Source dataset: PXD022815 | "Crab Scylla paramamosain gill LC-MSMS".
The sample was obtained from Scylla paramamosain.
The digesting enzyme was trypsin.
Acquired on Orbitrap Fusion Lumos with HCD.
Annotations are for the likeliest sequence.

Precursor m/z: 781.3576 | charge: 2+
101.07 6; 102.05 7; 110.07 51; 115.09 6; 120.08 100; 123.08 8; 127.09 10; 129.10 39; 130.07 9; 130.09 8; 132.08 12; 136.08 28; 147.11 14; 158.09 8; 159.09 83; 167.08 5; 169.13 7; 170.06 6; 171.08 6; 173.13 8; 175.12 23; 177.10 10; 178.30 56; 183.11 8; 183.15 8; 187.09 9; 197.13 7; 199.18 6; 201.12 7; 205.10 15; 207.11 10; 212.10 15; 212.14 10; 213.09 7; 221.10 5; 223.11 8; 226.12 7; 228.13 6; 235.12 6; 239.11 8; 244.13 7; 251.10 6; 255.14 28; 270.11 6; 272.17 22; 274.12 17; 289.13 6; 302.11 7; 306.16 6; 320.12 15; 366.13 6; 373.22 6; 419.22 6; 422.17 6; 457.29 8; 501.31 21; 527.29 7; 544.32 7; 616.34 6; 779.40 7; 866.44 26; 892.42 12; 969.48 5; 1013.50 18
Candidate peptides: unassigned
Neutral mass: 1560.701 Da